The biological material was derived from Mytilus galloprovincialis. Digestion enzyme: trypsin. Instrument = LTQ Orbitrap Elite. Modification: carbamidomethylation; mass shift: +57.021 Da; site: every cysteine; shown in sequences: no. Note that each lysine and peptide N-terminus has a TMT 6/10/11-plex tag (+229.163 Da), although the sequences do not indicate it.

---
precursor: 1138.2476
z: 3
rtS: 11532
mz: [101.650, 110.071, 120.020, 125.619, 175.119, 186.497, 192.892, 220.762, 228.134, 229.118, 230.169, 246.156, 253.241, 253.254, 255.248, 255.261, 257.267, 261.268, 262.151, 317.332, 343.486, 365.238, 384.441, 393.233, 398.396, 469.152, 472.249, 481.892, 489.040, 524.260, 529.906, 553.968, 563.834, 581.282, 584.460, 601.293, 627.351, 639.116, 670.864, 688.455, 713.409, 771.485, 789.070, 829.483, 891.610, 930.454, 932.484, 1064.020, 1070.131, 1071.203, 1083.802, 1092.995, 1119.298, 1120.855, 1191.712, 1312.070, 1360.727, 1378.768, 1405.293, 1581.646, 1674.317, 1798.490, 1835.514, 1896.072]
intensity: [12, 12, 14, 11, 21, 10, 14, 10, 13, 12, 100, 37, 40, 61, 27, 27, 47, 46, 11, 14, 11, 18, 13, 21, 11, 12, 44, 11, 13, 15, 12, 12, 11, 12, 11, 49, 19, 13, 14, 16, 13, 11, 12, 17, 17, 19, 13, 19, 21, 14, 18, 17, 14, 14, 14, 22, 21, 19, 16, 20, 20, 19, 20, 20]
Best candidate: YPNKYESIIATLCENLDTLDEPEAR
Probability correct: 0.90
Close rivals: nothing close
Chemical formula: C144[13C]8H240N34[15N]2O50S
Calculated mass: 3411.7274 Da
Error: -1.9 ppm
Bonds covered: 8 of 24
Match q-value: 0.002
Taxon: Mytilus galloprovincialis
Precursor neutral mass: 3411.721 Da
Residues the ladder does not order: P2-E6, I8-D17, T18-D20, P22-E23
Peak labels: y1 (175.119) | intact tag (230.169) | y2 (246.156) | a1 (365.238) | b1 (393.233) | y4 (472.249) | y5 (601.293) | b6^2+ (627.351) | b7^2+ (670.864) | y8 (930.454)